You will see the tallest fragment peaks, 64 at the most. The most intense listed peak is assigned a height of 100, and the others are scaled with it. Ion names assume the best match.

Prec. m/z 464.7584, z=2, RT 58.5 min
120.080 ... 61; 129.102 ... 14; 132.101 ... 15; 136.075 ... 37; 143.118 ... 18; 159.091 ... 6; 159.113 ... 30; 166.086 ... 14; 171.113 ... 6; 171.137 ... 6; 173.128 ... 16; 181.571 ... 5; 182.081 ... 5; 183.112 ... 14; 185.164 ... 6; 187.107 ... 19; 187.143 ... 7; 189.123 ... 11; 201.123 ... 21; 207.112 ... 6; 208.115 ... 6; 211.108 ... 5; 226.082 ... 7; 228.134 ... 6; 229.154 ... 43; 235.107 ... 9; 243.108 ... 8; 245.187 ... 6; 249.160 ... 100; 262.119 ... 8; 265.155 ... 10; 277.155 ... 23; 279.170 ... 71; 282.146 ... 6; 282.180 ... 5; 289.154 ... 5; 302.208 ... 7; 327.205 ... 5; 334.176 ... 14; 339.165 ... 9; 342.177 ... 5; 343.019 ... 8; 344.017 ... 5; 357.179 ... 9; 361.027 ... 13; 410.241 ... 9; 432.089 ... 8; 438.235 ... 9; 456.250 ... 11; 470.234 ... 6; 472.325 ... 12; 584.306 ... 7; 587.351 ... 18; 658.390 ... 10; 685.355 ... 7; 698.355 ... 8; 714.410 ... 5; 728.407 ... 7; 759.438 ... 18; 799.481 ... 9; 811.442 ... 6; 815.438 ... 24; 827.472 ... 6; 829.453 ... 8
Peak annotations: 132.101 y1; 171.113 b2; 228.134 b3; 342.177 b4; 470.234 b5; 698.355 b7; 143.118 a2; 456.250 precursor-17^2
Matches:
#1 GLGNQVEVL 85%
#2 none of these 15%
Precursor mass error: -0.3 ppm | Matched intensity: 8% | Protein match: Disco-interacting protein 2 homolog B (DIP2B, Q9P265) | Neutral mass: 927.502 Da | Specificity: one end was not made by the enzyme

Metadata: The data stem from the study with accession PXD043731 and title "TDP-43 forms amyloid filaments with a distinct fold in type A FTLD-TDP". The sample is from Homo sapiens. The proteins had been digested by chymotrypsin. Fragmentation by HCD; spectra measured on Orbitrap Eclipse.